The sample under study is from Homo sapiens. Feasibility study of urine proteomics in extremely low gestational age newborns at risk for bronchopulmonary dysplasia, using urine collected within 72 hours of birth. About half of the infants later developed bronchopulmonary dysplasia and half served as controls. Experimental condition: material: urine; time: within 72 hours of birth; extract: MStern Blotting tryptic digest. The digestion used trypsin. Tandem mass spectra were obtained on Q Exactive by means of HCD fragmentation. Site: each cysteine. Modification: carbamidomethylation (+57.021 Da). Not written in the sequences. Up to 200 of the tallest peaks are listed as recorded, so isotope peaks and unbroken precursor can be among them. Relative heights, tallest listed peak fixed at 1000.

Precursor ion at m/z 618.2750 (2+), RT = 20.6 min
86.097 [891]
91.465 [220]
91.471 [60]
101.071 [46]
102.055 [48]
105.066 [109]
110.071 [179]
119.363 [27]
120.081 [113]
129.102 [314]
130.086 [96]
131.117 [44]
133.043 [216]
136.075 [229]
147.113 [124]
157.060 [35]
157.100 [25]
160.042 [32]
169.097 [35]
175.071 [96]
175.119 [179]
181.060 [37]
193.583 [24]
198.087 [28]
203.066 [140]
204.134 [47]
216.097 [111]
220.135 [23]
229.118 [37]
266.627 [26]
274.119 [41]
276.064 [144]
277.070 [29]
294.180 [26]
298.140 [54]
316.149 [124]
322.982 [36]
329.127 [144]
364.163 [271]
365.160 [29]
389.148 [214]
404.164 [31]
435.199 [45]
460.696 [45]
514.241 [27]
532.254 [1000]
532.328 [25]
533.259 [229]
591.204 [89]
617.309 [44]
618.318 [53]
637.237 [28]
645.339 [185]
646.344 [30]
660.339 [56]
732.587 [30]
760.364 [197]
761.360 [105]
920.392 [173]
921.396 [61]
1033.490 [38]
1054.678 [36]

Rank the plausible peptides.
1) SDLCDIPACGK (secure)

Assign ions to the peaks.
86.10 (Imm-L/I), 129.10 (y_1-18), 130.09 (y_1-17), 133.04 (Imm-C(cam)), 147.11 (y_1), 169.10 (internal PA), 175.07 (a_2), 203.07 (b_2), 204.13 (y_2), 229.12 (internal DL), 266.63 (y_5^2+), 274.12 (internal LC), 276.06 (internal CD), 277.07 (internal CD M+1), 298.14 (b_3-18), 316.15 (b_3), 329.13 (internal PAC), 364.16 (y_3), 389.15 (internal DLC), 435.20 (y_4), 460.70 (y_8^2+), 532.25 (y_5), 533.26 (y_5 M+1), 591.20 (b_5), 645.34 (y_6), 646.34 (y_6 M+1), 760.36 (y_7), 920.39 (y_8), 921.40 (y_8 M+1), 1033.49 (y_9)

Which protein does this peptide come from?
Isoform 3 of Inactive tyrosine-protein kinase transmembrane receptor ROR1 (ROR1, Q01973-3), residues 383 to 393.